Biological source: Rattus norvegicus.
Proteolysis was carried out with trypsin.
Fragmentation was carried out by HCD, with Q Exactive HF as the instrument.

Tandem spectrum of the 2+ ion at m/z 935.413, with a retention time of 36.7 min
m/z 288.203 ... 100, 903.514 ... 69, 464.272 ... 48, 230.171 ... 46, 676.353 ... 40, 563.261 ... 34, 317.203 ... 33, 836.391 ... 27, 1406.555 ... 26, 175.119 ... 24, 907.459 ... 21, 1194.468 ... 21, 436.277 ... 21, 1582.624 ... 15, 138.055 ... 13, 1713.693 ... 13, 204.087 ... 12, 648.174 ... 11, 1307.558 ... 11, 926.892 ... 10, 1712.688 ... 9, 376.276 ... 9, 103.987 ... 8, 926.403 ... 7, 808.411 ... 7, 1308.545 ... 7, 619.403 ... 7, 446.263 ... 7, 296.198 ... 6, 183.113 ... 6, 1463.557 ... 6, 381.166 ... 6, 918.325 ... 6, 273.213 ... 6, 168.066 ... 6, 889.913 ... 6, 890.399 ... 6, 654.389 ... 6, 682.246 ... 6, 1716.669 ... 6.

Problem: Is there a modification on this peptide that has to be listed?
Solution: Yes. On the peptide: a TMT 6/10/11-plex tag on the N-terminus, carbamidomethylation on C5, carbamidomethylation on C8 and carbamidomethylation on C10.

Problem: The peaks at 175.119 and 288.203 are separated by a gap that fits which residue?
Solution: The residue mass of leucine or isoleucine (L/I) is 113.084, which matches the gap of 113.084.

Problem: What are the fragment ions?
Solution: 175.12 y(1) +R, 288.20 y(2) +L, 563.26 y(4) +C[+57.0215]D, 1194.47 y(9), 1406.56 y(11) +PD, 317.20 b(1) +[+229.1629]-S, 464.27 b(2) +F, 676.35 b(4) +PD, 836.39 b(5) +C[+57.0215], 1307.56 b(9), 1582.62 b(11) +C[+57.0215]D, 446.26 b(2)-H2O, 436.28 a(2), 926.40 p-H2O^2, 926.89 p-NH3^2, 648.17 internal-PC[+57.0215]DC[+57.0215]D, 230.17 intact tag

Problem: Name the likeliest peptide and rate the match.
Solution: [+229.1629]-SFPDC[+57.0215]VPC[+57.0215]DC[+57.0215]DLR - near certain

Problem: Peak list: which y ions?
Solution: y1, y2, y4, y9 and y11.